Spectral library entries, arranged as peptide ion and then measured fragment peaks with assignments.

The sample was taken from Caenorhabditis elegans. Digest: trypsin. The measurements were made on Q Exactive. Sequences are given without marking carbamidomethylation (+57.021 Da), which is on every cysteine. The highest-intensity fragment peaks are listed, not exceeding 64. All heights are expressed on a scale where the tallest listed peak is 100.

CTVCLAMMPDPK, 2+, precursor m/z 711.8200
120.081 45
129.102 77 y1-H2O
133.043 33 a1
147.113 32 y1
173.128 33 TV-CO internal
201.123 34 TV internal
234.091 13 a2
244.165 100 y2
260.106 12 VC internal
262.085 30 b2
306.158 8
311.171 9
343.143 36 b3-H2O
361.152 9 b3
409.580 8
416.834 7
441.199 7
456.246 41 y4
484.279 11
493.279 46
559.272 14
644.372 7
645.372 8
660.311 9
702.363 11
718.324 14 y6
744.448 9
789.355 35 y7
821.367 10
841.393 10
842.405 11
888.498 12
901.955 9
902.462 14
934.465 10
985.546 33
999.770 8
1062.467 29 y9
1065.542 8
1072.581 9
1073.582 13
1178.607 7
1188.568 8
Confidence in the match: 99%

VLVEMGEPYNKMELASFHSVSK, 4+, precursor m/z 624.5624
185.165 100 a2
199.181 34
210.025 16
213.160 65 b2
217.137 38
227.175 15
229.119 53
233.095 14
234.145 15 y2
239.095 48
245.131 27
260.042 26
295.103 28
318.111 12 EMG internal
344.201 5
355.233 4
369.121 14
375.166 6 PYN internal
396.205 4 y7^2
414.052 18
420.244 16 y4
431.721 4 y8^2
476.245 6
503.261 6 PYNK internal
511.214 11
542.614 7
557.303 16 y5
558.320 54
568.282 5
573.326 4
579.957 20 y15^3
599.908 4
615.830 17
641.326 4
651.824 11
654.327 4
686.328 6
693.880 17
704.368 12 y6
708.390 14
749.387 16
758.401 15
758.901 19
763.342 6 PYNKME internal
791.402 28 y7
813.914 17
814.415 21
844.444 26
862.439 37 y8
869.434 62 y15^2
869.934 73 y15^2 iso1
887.953 27
962.468 17 y17^2
962.974 28 y17^2 iso1
975.515 22 y9
1002.438 55
1012.474 13
1028.481 25
1093.000 6
1104.568 18 y10
1115.631 20
1134.496 7
1235.608 17 y11
2247.031 5
Confidence in the match: 99%